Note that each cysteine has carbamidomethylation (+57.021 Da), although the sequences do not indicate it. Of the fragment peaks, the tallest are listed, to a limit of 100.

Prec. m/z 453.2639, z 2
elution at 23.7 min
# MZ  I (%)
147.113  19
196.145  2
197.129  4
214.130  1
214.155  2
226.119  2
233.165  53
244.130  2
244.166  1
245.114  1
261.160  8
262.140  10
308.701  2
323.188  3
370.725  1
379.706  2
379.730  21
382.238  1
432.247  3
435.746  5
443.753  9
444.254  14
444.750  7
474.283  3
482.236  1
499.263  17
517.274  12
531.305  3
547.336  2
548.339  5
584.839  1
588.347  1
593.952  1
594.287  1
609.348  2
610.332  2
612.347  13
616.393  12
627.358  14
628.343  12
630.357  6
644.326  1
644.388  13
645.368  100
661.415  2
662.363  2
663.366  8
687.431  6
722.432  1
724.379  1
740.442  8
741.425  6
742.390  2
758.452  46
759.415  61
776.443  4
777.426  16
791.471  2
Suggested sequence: FLGRGLDK
Confidence in the match: 99%
Modified residues: none | Calculated monoisotopic mass: 904.5131 Da | Error: +0.2 ppm | Explained intensity: 76% | Backbone bonds with an ion: 7 of 7 | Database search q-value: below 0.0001 | Source protein: Insulin receptor substrate 4 (IRS4, O14654) | Species: Homo sapiens | Observed mass: 904.513 Da | Residues whose order the peaks leave open: none
Fragment ions: y1 (147.113), y2 (262.140), y4 (432.247), y5 (588.347), y6 (645.368), y6 2+ (323.188), y7 (758.452), y7 2+ (379.730), b2 (261.160), b4 (474.283), b5 (531.305), b6 (644.388), b7 (759.415), y2-H2O (244.130), y2-NH3 (245.114), y6-NH3 (628.343), y7-H2O (740.442), y7-NH3 (741.425), y7-H2O 2+ (370.725), b6-NH3 (627.358), b7-NH3 (742.390), a2 (233.165), a6 (616.393), prec-H2O 2+ (444.254), prec-NH3 2+ (444.750), internal GR (214.130)

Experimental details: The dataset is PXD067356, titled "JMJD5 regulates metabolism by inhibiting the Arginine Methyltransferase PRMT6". The study's record names Homo sapiens and Mus musculus. Sample conditions: genotype: JMJD5 wild type. The protease here was trypsin. Measured on Orbitrap Fusion Lumos (HCD).